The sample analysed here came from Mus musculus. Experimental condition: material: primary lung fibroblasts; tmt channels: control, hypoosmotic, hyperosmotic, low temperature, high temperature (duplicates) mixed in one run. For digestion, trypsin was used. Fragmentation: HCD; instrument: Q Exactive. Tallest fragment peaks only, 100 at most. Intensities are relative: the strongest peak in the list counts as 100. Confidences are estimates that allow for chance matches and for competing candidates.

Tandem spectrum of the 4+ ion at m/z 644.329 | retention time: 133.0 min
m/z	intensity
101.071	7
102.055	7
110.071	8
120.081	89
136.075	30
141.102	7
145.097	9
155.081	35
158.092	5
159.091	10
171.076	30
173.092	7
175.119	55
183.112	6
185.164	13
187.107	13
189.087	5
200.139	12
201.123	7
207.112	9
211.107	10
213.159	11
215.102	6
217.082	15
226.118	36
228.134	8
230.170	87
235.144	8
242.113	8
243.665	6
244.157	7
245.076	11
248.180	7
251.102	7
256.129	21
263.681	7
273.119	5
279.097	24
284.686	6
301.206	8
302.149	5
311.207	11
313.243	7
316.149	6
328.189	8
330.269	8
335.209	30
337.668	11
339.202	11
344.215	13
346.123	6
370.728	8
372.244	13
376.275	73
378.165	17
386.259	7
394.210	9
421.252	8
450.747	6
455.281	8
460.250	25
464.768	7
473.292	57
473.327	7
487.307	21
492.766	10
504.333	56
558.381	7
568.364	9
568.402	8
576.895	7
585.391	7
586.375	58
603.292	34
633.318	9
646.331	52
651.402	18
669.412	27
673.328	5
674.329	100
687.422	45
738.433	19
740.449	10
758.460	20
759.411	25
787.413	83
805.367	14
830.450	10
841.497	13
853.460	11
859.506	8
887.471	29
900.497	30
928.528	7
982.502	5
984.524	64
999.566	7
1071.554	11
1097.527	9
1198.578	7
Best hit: [TMT6plex]-DSNGAILVYDVTDEDSFQK[TMT6plex] - secure, 99%
Theoretical neutral mass: 2573.2903 Da | Matched intensity: 39% | Bonds covered: 13 of 18 | Measured neutral mass: 2573.287 Da | Residues whose order the peaks leave open: D1-G4, Y9-V11
Interpreted peaks: [(674.33, "b5"), (120.08, "Imm-F"), (230.17, "cleaved tag"), (787.41, "b6"), (376.28, "y1"), (504.33, "y2"), (603.29, "b4"), (900.50, "b7"), (136.08, "Imm-Y"), (487.31, "y2-NH3"), (738.43, "y4"), (651.40, "y3"), (378.17, "int VYD"), (853.46, "y5"), (1097.53, "y7"), (999.57, "b8"), (1198.58, "y8"), (102.06, "Imm-E"), (244.16, "y2-NH3++"), (101.07, "Imm-Q"), (316.15, "int DVT"), (346.12, "int TDE"), (982.50, "y6")]
Looks chimeric with: [TMT6plex]-AATITATSPGALWGLDR, 3+, precursor 644.02. Ions: y1 175.12, b2 372.24, y4 460.25, b3 473.29, b4 586.38, y5 646.33, b5 687.42, b6 758.46, y6 759.41, y7 830.45, b7 859.51, y8 887.47, y9 984.52, y10 1071.55